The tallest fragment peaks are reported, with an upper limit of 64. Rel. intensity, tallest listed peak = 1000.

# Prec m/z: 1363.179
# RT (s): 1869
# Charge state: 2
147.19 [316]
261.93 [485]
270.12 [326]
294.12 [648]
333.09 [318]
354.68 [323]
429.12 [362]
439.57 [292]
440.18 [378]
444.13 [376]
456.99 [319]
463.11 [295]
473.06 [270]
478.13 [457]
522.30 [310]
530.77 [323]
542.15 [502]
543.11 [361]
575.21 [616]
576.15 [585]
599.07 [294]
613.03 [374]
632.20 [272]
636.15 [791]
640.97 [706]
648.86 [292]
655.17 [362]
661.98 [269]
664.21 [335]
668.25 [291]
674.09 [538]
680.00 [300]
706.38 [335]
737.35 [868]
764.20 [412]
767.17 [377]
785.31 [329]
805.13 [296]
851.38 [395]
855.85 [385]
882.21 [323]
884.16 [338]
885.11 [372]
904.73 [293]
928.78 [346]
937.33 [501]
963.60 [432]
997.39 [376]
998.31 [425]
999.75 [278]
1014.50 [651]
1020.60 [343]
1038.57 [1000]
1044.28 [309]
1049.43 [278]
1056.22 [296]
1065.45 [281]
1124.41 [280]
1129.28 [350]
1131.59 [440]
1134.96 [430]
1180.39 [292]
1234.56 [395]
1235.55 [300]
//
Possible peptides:
1) LVLNM[Oxidation]AENLDQSM[Oxidation]PVTSITNEVFK (highly likely)
Calculated monoisotopic mass: 2724.3350 Da; Explained intensity: 24%; Cleavages seen: 9 of 23; Protein match: Cytokine-like nuclear factor N-PAC (Ndf, Q8T079); Residues: 558-581
Labelled peaks: 1038.57 y9, 737.35 y6, 636.15 y5, 1014.50 b9, 294.12 y2, 937.33 y8, 1234.56 y11, 440.18 b4, 997.39 b9-17, 522.30 y4, 1235.55 y11 isotope

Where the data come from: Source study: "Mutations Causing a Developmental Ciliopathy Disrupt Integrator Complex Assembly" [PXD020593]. The study's record names Drosophila melanogaster and Homo sapiens. Conditions of this sample: strain: S2. Proteins were subjected to digestion with trypsin. The instrument in this experiment was Orbitrap Fusion. Fragment m/z values are accurate only to about 0.5.